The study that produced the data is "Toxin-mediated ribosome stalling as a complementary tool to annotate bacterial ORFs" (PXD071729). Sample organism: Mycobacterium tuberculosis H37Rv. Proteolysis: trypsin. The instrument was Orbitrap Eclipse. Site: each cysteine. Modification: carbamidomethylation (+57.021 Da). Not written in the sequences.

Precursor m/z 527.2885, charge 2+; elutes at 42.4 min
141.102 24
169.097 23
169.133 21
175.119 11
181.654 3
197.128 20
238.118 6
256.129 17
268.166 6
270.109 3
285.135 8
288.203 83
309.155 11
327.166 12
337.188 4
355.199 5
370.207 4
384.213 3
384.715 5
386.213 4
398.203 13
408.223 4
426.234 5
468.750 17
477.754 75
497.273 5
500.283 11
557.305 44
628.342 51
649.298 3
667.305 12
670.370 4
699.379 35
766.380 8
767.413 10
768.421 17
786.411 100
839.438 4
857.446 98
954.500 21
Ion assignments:
ion	m/z
int PA-CO	141.102
int PA	169.097
a2+	169.133
y1+	175.119
b2+	197.128
int PAS-H2O	238.118
int PAS	256.129
b3+	268.166
int GPD	270.109
y2+	288.203
int PASA	327.166
b4-H2O+	337.188
b4+	355.199
int PASAA	398.203
b5-H2O+	408.223
b5+	426.234
y10-H2O++	468.750
y10++	477.754
b6+	497.273
y4+	500.283
y5+	557.305
y6+	628.342
y7+	699.379
b9+	766.380
y8+	786.411
y9-H2O+	839.438
y9+	857.446
y10+	954.500
Peptide candidates: {"VPASAAGPDLR": "99%"}
Modified residues: none | From protein: Possible flavoprotein (Rv2251, L0TBR2) | Residues: 190-200 | Species: Mycobacterium tuberculosis | Observed mass: 1052.562 Da